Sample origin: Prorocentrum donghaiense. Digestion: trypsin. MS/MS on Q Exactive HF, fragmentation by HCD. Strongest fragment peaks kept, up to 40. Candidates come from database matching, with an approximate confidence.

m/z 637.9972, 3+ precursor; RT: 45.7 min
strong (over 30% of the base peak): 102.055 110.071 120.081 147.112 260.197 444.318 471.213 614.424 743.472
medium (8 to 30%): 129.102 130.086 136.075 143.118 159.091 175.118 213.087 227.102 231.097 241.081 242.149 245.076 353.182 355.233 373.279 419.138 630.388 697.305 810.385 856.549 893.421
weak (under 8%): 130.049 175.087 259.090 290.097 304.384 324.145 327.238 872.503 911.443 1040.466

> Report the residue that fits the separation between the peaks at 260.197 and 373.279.
For a gap of 113.082, the match is leucine or isoleucine (L/I), with residue mass 113.084.

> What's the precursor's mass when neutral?
The calculation (m/z − 1.00728) × 3 returns 1910.970 Da.

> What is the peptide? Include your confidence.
{"FWHPELTEEEGIALIK": 0.99}

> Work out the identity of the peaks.
m/z 102.055: imm E
m/z 110.071: imm H
m/z 120.081: imm F
m/z 129.102: y1-18
m/z 130.086: y1-17
m/z 147.112: y1
m/z 159.091: imm W
m/z 213.087: internal TE-18
m/z 227.102: b3-18(2+)
m/z 231.097: internal TE
m/z 241.081: internal EE-18
m/z 242.149: internal GIA
m/z 259.090: internal EE
m/z 260.197: y2
m/z 324.145: internal WH
m/z 355.233: internal GIAL
m/z 373.279: y3
m/z 444.318: y4
m/z 471.213: b3
m/z 614.424: y6
m/z 697.305: b5
m/z 743.472: y7
m/z 810.385: b6
m/z 872.503: y8
m/z 893.421: b7-18
m/z 911.443: b7
m/z 1040.466: b8